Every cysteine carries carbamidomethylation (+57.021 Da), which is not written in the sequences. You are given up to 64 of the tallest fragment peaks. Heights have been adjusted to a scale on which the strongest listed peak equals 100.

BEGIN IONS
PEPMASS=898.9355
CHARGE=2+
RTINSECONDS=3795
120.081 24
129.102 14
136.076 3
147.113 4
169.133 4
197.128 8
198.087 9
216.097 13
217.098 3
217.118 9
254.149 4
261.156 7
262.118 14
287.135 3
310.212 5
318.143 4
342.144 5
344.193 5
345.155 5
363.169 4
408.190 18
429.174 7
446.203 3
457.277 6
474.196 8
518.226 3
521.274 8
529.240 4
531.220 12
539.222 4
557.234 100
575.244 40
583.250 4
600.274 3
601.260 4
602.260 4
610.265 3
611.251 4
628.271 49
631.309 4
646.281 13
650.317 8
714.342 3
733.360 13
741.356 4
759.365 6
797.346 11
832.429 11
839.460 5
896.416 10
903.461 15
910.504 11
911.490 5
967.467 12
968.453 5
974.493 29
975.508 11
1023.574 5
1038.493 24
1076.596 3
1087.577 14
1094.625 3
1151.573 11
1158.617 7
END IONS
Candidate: (-17.03)-QTFNTAIAAVM(+15.99)ELM(+15.99)NK
Match confidence: 99%
Formula: C77H125N19O26S2 | Error: +4.4 ppm | Matched intensity: 72% | Bonds covered: 11 of 15 | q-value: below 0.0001
Assigned peaks: 120.081 (F immonium), 129.102 (y1-H2O+), 147.113 (y1+), 198.087 (NT-H2O internal), 216.097 (NT internal), 261.156 (y2+), 262.118 (FN internal), 287.135 (NTA internal), 342.144 (b3-H2O+), 344.193 (y3-CH4SO+), 408.190 (y3+), 446.203 (a4+), 457.277 (y4-CH4SO+), 474.196 (b4+), 521.274 (y4+), 557.234 (b5-H2O+), 575.244 (b5+), 628.271 (b6-H2O+), 646.281 (b6+), 650.317 (y5+), 741.356 (b7-H2O+), 759.365 (b7+), 797.346 (y6+), 896.416 (y7+), 903.461 (y8-CH4SO+), 974.493 (y9-CH4SO+), 1038.493 (y9+), 1087.577 (y10-CH4SO+), 1151.573 (y10+), 1158.617 (y11-CH4SO+)

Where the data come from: Protein cleavage by trypsin. Mass spectrometer Q Exactive, fragmentation HCD.